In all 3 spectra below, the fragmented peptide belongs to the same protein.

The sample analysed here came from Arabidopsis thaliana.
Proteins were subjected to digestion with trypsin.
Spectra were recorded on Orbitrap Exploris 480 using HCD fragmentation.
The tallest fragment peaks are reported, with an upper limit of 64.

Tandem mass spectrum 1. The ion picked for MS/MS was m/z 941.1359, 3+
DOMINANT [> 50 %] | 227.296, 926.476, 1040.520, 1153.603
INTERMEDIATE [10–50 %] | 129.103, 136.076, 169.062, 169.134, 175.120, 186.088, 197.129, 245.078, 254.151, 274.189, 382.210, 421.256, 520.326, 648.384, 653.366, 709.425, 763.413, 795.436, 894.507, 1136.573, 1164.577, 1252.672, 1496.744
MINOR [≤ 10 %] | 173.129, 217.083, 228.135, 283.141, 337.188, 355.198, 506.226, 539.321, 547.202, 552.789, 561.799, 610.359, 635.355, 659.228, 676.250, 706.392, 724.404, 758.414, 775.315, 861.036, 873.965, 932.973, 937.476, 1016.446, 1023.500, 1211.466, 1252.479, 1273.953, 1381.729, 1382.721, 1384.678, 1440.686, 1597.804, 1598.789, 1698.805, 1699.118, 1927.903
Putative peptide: GQPVGTLAAVDNTTDEVLNYDQVFVR
Match confidence: almost certain, 99%
Competing matches: none in contention
Fragment ions:
- y1 +R, 175.120
- y2 +V, 274.189
- y3 +F, 421.256
- y4 +V, 520.326
- y5 +Q, 648.384
- y6 +D, 763.413
- y7 +Y, 926.476
- y8 +N, 1040.520
- y9 +L, 1153.603
- y10 +V, 1252.672
- y12 +DE, 1496.744
- y13 +T, 1597.804
- y16 +DNT, 1927.903
- b2 +GQ, 186.088
- b3 +P, 283.141
- b4 +V, 382.210
- b7 +GTL, 653.366
- b8 +A, 724.404
- b9 +A, 795.436
- b10 +V, 894.507
- y8-NH3, 1023.500
- y9-NH3, 1136.573
- b2-NH3, 169.062
- b7-H2O, 635.355
- b8-H2O, 706.392
- PV-CO internal, 169.134
- PV internal, 197.129
- TD internal, 217.083
- LN internal, 228.135
- DE internal, 245.078
- PVG internal, 254.151
- PVGT internal, 355.198
- LNYD internal, 506.226
- PVGTLA internal, 539.321
- immonium Y, 136.076

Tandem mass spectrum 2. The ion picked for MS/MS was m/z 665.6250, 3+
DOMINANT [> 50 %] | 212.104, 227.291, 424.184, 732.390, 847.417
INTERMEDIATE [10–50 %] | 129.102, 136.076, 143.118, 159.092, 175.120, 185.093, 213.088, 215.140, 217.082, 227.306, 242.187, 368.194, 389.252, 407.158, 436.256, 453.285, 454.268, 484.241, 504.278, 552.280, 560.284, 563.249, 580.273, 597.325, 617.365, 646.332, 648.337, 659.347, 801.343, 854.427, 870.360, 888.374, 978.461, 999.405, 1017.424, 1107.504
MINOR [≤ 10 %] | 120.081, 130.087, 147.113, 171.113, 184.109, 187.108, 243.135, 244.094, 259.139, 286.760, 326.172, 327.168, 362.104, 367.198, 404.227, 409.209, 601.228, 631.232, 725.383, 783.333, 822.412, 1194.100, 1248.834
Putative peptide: AVGSHC[Methylthio]SLSEMDDLDLTR
Match confidence: almost certain, 99%
Competing matches: none in contention
Fragment ions:
- y1 +R, 175.120
- y3 +LT, 389.252
- y4 +D, 504.278
- y5 +L, 617.365
- y6 +D, 732.390
- y7 +D, 847.417
- y8 +M, 978.461
- y9 +E, 1107.504
- b2 +AV, 171.113
- b6, 601.228
- b8 +SL, 801.343
- b9 +S, 888.374
- b10 +E, 1017.424
- y2-NH3, 259.139
- b8-H2O, 783.333
- b9-H2O, 870.360
- b10-H2O, 999.405
- a2, 143.118
- MDD internal, 362.104

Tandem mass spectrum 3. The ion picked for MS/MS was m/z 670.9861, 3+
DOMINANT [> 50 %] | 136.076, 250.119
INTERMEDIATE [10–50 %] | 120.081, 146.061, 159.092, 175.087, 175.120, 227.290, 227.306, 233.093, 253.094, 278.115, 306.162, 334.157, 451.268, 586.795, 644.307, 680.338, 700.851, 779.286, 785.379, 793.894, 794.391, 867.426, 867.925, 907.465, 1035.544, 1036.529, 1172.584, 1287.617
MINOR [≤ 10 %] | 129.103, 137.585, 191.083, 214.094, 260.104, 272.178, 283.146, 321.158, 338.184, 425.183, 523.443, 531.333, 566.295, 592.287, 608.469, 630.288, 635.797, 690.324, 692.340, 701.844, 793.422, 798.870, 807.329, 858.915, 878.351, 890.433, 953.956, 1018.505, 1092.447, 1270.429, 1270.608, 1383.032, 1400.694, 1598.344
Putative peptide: NYFWLDHQNLNDIYR
Match confidence: almost certain, 99%
Competing matches: none in contention
Fragment ions:
- y1 +R, 175.120
- y2 +Y, 338.184
- y3 +I, 451.268
- y4 +D, 566.295
- y5 +N, 680.338
- y6 +L, 793.422
- y7 +N, 907.465
- y9 +HQ, 1172.584
- y9++, 586.795
- y10 +D, 1287.617
- y10++, 644.307
- y11 +L, 1400.694
- y11++, 700.851
- y12++ +W, 793.894
- y13++ +F, 867.426
- b2 +NY, 278.115
- b3 +F, 425.183
- y2-NH3, 321.158
- y7-NH3, 890.433
- y8-NH3, 1018.505
- y10-NH3++, 635.797
- y11-NH3++, 692.340
- y12-NH3++, 785.379
- y13-NH3++, 858.915
- b2-H2O, 260.104
- a2, 250.119
- DH internal, 253.094
- FW-CO internal, 306.162
- FW internal, 334.157
- immonium F, 120.081
- immonium Y, 136.076
- immonium W, 159.092
- y12++ isotope, 794.391
- y13++ isotope, 867.925

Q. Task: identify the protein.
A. Alkaline/neutral invertase CINV1 (CINV1, Q9LQF2).

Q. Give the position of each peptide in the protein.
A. AVGSHCSLSEMDDLDLTR (8-25), GQPVGTLAAVDNTTDEVLNYDQVFVR (101-126), NYFWLDHQNLNDIYR (316-330).

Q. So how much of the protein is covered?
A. Coverage by residue: 59 of 551 (11%).